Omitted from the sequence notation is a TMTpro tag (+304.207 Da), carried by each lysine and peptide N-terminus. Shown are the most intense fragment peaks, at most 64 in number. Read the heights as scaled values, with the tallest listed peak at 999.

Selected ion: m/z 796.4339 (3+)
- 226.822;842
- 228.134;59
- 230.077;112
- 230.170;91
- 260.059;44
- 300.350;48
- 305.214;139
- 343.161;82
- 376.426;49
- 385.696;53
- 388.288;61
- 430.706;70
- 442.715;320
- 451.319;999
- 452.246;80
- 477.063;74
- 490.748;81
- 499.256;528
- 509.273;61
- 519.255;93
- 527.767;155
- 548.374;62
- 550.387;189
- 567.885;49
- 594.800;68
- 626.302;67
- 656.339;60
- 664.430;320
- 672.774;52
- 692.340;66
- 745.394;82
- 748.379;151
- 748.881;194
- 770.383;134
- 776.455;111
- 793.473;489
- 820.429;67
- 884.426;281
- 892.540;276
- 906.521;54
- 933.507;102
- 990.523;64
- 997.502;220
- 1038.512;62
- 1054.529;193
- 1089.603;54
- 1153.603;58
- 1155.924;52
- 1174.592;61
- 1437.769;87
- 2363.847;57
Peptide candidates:
  M[Oxidation]GFNNLGVDNLVENVK (prob. 99%)
PTMs: oxidation on M1
Theoretical neutral mass: 2386.2812 Da
Precursor mass error: -0.5 ppm
Share of listed intensity explained: 51%
Bond coverage: 13 of 15
Measured neutral mass: 2386.280 Da
Residues whose order the peaks leave open: D9-L11
Marked peaks:
228.134,internal NL
230.077,internal DN
305.214,cleaved tag
343.161,internal DNL
451.319,y1
452.246,b1
509.273,b2
550.387,y2
656.339,b3
664.430,y3
770.383,b4
793.473,y4
820.429,b5-CH4SO
884.426,b5
892.540,y5
933.507,b6-CH4SO
997.502,b6
1054.529,b7
1089.603,b8-CH4SO
1153.603,b8

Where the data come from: The protein sample was treated with trypsin for digestion. The instrument was Orbitrap Fusion Lumos.